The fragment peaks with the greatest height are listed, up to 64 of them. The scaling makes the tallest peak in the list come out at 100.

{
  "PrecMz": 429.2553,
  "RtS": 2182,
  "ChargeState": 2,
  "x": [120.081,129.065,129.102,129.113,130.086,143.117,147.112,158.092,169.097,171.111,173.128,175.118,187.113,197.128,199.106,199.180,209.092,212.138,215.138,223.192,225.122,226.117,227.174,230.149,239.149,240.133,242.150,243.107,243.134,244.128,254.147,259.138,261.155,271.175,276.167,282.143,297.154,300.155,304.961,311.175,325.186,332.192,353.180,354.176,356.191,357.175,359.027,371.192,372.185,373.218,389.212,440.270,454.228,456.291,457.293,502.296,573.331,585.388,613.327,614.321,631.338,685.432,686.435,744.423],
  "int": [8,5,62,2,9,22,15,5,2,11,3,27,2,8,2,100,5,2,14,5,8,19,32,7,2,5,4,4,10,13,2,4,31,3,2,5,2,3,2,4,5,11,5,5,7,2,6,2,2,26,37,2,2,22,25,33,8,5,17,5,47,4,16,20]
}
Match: LLELGANK (99%)
Mods: none
Monoisotopic mass: 856.5018 Da
Mass error: -6.7 ppm
Intensity explained: 67%
Bonds covered: 7 of 7
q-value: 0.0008
Source protein: Ankyrin repeat, SAM and basic leucine zipper domain-containing protein 1 (Asz1, Q8VD46)
Measured neutral mass: 856.496 Da
Annotated peaks:
GA internal	129.07
y1-H2O	129.10
y1-NH3	130.09
LG-CO internal	143.12
y1	147.11
LG internal	171.11
a2	199.18
LE-CO internal	215.14
LE-H2O internal	225.12
b2	227.17
LGA internal	242.15
GAN internal	243.11
LE internal	243.13
y2-NH3	244.13
y2	261.16
ELG-H2O internal	282.14
ELG internal	300.16
y3	332.19
LGAN internal	356.19
ELGA internal	371.19
y4-NH3	372.19
y4	389.21
y5	502.30
y6-H2O	613.33
y6	631.34
y7	744.42

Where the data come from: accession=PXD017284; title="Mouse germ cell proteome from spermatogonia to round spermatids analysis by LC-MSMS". The biological material was derived from Mus musculus. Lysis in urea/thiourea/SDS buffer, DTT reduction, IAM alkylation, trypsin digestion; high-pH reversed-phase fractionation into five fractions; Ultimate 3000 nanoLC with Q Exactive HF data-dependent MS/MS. The sample: material: male germ cells; fraction: fraction 3. Digested with trypsin. The peptide ions were fragmented by HCD; the mass spectrometer was Q Exactive HF.